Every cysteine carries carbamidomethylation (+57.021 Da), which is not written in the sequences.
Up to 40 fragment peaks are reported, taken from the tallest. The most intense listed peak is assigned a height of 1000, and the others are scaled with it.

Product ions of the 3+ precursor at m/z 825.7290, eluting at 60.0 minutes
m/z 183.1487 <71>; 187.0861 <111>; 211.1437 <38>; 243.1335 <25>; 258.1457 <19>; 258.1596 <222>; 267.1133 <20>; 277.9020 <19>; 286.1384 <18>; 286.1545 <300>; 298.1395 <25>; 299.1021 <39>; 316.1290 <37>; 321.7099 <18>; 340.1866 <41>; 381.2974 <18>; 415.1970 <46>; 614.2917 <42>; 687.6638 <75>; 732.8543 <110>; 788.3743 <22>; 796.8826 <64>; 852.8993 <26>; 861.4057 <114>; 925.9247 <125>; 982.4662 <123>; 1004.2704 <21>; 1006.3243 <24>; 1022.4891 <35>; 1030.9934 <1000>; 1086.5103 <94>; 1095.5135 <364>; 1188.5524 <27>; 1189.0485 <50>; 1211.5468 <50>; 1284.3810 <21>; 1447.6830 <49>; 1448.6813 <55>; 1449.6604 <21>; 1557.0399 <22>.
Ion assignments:
| m/z | ion |
|---|---|
| 614.2917 | y4 |
| 1211.5468 | y9 |
| 732.8543 | y11++ +PR |
| 796.8826 | y12++ +Q |
| 861.4057 | y13++ +E |
| 925.9247 | y14++ +E |
| 982.4662 | y15++ +L |
| 1030.9934 | y16++ +P |
| 687.6638 | y16+++ |
| 1095.5135 | y17++ +E |
| 1188.5524 | y18++ +W |
| 286.1545 | b2 +VW |
| 415.1970 | b3 +E |
| 1086.5103 | b17++ |
| 1447.6830 | y11-NH3 |
| 788.3743 | y12-NH3++ |
| 1022.4891 | y16-NH3++ |
| 258.1596 | a2 |
| 183.1487 | internal-PL-CO |
| 211.1437 | internal-PL |
| 243.1335 | internal-LE |
| 316.1290 | internal-WE |
| 340.1866 | internal-EPL |
| 1189.0485 | y18++ isotope |
| 1448.6813 | y11-NH3 isotope |
Peptide: VWEPLEEQPRPGQWEYFER (prob. 0.99)
Modified residues: none
Chemical formula: C115H159N29O33
Monoisotopic mass: 2474.1655 Da
Precursor error: -0.1 ppm
Bond coverage: 11 of 18
Protein: NADH-ubiquinone oxidoreductase-like protein (CTHT_0029890, G0S8H4)
Protein positions: 241-259

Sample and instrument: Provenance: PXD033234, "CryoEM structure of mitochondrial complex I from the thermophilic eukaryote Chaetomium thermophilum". Organism of origin: Thermochaetoides thermophila. Sample details: material: purified mitochondrial complex I. For digestion, trypsin was used. Measured on Orbitrap Fusion Lumos (HCD).